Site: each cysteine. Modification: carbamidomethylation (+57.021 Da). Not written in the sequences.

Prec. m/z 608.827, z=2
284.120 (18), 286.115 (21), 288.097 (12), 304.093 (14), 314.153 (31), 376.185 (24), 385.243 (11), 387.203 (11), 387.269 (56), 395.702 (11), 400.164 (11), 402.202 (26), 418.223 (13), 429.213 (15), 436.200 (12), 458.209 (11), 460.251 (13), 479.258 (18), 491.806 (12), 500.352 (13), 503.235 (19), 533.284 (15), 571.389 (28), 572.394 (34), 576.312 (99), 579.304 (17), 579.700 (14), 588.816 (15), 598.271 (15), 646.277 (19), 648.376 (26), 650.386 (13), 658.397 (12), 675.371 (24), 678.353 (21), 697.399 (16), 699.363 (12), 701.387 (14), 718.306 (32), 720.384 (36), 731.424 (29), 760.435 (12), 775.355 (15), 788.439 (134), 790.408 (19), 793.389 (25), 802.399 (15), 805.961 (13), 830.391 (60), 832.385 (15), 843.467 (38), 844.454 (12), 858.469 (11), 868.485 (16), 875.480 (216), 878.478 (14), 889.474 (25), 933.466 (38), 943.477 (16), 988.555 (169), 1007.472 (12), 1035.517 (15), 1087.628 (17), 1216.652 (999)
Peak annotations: nothing assigned
Putative IDs: no confident match

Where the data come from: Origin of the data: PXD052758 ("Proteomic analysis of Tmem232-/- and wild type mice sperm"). Sample: Mus musculus. The sample: material: sperm from caudal epididymis; time: 8 weeks old; multiplexed genotypes: Tmem232 knockout and wild type. The protease here was trypsin. MS instrument: timsTOF Pro. Fragments with a clear isotope pattern were recalculated as singly charged ions.